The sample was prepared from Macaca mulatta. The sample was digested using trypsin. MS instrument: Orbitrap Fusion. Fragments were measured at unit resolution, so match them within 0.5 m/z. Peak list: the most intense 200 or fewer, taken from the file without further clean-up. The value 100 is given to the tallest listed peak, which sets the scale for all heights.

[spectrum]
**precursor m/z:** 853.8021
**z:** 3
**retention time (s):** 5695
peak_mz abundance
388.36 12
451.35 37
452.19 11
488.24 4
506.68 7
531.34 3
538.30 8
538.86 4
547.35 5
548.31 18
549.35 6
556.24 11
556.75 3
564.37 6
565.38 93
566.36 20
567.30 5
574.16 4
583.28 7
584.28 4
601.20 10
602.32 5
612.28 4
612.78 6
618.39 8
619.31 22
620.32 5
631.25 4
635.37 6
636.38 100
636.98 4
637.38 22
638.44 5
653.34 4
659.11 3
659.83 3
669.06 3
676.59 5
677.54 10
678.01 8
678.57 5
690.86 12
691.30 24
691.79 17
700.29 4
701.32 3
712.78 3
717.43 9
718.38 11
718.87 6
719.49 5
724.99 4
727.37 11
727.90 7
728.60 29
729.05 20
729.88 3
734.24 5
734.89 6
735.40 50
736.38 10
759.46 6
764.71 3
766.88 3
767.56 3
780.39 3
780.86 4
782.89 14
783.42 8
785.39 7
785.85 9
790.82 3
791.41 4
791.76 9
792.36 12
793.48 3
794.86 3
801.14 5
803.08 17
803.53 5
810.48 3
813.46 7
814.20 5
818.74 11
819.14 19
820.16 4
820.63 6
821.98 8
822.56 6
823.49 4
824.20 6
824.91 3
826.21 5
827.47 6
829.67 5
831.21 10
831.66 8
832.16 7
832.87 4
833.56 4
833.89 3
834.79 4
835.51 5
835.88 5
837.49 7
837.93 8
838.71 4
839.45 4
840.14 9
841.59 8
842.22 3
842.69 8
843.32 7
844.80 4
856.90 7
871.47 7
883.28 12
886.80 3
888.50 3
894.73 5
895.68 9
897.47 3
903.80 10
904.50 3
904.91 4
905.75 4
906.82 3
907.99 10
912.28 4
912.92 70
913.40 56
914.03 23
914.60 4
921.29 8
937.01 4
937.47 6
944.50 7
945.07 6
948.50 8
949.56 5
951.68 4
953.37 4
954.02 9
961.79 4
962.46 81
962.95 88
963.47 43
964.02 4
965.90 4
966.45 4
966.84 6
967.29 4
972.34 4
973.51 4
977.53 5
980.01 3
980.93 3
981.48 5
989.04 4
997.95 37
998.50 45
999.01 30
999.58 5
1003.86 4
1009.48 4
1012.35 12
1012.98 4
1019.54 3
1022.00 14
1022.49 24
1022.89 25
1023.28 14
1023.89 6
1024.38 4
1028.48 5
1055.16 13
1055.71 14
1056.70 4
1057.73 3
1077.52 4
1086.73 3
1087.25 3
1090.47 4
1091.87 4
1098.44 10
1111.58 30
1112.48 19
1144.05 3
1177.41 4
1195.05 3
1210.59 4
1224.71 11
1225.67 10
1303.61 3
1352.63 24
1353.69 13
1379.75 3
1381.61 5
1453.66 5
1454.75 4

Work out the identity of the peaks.
m/z 451.35: y1
m/z 565.38: y2
m/z 636.38: y3
m/z 1111.58: b8
m/z 1224.71: b9
m/z 1352.63: b10
m/z 727.37: b11 2+
m/z 962.95: b15 2+
m/z 998.50: b16 2+
m/z 1055.16: b17 2+
m/z 548.31: y2-NH3
m/z 618.39: y3-H2O
m/z 782.89: b12-H2O 2+
m/z 717.43: b5-H2O or y4-H2O
m/z 735.40: b5 or y4
m/z 912.92: y13 2+ or b14 2+
m/z 452.19: y1 M+1
m/z 549.35: y2-NH3 M+1
m/z 566.36: y2 M+1
m/z 1112.48: b8 M+1
m/z 1225.67: b9 M+1
m/z 1353.69: b10 M+1

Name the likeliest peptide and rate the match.
* [TMTpro]-GGSQTNYVLQTEELVANK[TMTpro] (confidence 99%)